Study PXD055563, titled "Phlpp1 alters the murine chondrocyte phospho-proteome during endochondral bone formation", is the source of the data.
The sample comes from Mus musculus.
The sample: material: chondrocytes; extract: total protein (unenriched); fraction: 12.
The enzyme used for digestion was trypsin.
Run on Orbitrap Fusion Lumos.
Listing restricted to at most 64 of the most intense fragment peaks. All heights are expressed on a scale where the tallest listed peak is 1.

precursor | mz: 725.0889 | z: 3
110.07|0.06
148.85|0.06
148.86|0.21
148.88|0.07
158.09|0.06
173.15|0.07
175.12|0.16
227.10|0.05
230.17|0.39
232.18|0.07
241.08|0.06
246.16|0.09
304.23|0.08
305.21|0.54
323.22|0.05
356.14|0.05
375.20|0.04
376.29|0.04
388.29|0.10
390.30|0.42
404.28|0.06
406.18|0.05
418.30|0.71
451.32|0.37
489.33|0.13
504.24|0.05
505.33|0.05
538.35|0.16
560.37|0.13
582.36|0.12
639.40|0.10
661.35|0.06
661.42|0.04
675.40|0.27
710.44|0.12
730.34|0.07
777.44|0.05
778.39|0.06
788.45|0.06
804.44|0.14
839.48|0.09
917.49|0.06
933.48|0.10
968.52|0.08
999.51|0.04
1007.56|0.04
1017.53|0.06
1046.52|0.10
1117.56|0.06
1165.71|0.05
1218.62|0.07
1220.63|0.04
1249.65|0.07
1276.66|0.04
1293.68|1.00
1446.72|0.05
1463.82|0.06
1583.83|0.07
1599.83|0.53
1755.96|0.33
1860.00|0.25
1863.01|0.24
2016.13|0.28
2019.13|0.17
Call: (tmtpro)-LPEEK(tmtpro)EEATSK(tmtpro) [0.99]
Mods: a TMTpro tag on the N-terminus, a TMTpro tag on K5 and a TMTpro tag on K11
Error: -0.5 ppm
Cleavages seen: 7 of 10
Protein match: HEAT repeat-containing protein 1 (Heatr1, G3X9B1)
Organism: Mus musculus
Residues the ladder does not order: P2-K5
Peak identities:
whole tag	305.21
internal PEE	356.14
a1	390.30
b1	418.30
y1	451.32
y2	538.35
y3	639.40
y4	710.44
internal PEEK(tmtpro)	788.45
y5	839.48
internal PEEK(tmtpro)E	917.49
y6	968.52
b7	1463.82
y10	1755.96